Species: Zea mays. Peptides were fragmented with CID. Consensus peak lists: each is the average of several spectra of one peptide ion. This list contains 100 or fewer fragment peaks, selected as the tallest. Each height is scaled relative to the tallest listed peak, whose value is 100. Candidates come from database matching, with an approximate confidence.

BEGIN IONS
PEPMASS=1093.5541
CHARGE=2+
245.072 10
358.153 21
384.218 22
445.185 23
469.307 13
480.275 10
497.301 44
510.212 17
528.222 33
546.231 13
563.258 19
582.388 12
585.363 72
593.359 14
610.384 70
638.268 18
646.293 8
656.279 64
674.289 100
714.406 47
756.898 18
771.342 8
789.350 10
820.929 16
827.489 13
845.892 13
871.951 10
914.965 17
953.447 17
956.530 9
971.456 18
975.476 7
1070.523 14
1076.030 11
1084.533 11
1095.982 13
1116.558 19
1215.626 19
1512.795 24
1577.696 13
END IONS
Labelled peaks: 585.363 -> y(5) | 714.406 -> y(6) | 827.489 -> y(7) | 956.530 -> y(8) | 1116.558 -> y(9) | 1215.626 -> y(10) | 1512.795 -> y(13) | 756.898 -> y(13) 2+ | 820.929 -> y(14) 2+ | 914.965 -> y(16) 2+ | 245.072 -> b(2) | 358.153 -> b(3) | 445.185 -> b(4) | 546.231 -> b(5) | 674.289 -> b(6) | 771.342 -> b(7) | 971.456 -> b(9) | 1070.523 -> b(10) | 528.222 -> b(5)-H2O | 656.279 -> b(6)-H2O | 953.447 -> b(9)-H2O | 646.293 -> a(6) | 1084.533 -> precursor-H2O 2+
Match: DELSTQPSIVC[Carbamidomethyl]EIEPSLLR
Confidence in the match: firm, 99%
Modified residues: carbamidomethylation on C11
Formula: C93H156N24O34S
Calculated mass: 2185.0936 Da
Cleavages seen: 12 of 18